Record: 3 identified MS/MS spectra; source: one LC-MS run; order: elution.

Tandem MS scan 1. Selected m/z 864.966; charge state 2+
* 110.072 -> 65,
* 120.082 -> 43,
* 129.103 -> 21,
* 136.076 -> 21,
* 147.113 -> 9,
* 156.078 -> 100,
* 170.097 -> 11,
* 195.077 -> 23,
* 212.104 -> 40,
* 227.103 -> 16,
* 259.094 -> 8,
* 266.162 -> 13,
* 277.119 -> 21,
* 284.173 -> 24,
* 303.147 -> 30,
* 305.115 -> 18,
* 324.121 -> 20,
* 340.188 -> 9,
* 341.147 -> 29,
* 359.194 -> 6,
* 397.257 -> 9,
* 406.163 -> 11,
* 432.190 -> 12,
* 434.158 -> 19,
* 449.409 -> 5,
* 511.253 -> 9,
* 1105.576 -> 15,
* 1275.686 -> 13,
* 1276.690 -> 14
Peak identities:
- 147.113: y1
- 284.173: y2
- 397.257: y3
- 1105.576: y10
- 1275.686: y12
- 212.104: b2
- 341.147: b3
- 511.253: b5
- 129.103: y1-H2O
- 266.162: y2-H2O
- 195.077: b2-NH3
- 324.121: b3-NH3
- 227.103: int(PE)
- 340.188: int(PEL)
- 110.072: imm(H)
- 120.082: imm(F)
- 1276.690: y12 isotope
Matches:
* NPELGLAQGSFAFIHK (99%)
Calculated monoisotopic mass: 1727.8995 Da; Precursor neutral mass: 1727.917 Da

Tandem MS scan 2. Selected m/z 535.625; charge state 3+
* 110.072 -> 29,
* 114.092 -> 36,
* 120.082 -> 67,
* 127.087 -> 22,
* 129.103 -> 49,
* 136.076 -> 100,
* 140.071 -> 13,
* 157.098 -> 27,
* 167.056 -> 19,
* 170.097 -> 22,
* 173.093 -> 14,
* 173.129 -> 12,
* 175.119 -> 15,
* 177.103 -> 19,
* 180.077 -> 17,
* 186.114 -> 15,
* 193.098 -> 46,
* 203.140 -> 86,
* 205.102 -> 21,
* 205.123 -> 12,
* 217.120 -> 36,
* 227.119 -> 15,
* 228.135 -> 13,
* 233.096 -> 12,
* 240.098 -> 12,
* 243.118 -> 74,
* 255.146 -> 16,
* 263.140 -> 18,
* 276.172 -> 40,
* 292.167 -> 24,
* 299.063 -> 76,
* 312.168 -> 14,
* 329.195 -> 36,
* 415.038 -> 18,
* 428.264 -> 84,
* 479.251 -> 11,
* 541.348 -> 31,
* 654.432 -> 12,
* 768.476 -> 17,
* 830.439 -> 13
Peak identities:
- 175.119: y1
- 329.195: y3
- 428.264: y4
- 541.348: y5
- 654.432: y6
- 768.476: y7
- 233.096: b2
- 255.146: y2-NH3
- 312.168: y3-NH3
- 205.102: a2
- 120.082: imm(F)
Matches:
* TMEQFSINLIVGPR (99%)
Calculated monoisotopic mass: 1603.8392 Da; Precursor neutral mass: 1603.853 Da

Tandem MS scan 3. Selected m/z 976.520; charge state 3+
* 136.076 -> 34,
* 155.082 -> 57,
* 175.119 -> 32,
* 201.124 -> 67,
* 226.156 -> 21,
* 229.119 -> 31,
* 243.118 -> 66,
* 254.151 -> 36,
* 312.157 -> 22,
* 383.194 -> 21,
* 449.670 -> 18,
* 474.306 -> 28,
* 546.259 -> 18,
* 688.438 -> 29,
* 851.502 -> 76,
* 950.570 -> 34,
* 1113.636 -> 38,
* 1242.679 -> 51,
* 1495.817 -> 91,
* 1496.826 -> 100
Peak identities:
- 175.119: y1
- 474.306: y4
- 688.438: y6
- 851.502: y7
- 950.570: y8
- 1113.636: y9
- 1242.679: y10
- 1495.817: y13
- 229.119: b2
- 312.157: b3-H2O
- 201.124: a2
- 155.082: int(PG)
- 254.151: int(PGV)
- 383.194: int(PGVE)
- 546.259: int(PGVEY)
- 136.076: imm(Y)
- 1496.826: y13 isotope
Matches:
* EVTSDSGSIVVSGLTPGVEYVYTISVLR (90%)
Calculated monoisotopic mass: 2926.5175 Da; Precursor neutral mass: 2926.538 Da

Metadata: Sample organism: Equus caballus. Proteolysis: trypsin. Data acquired on Q Exactive.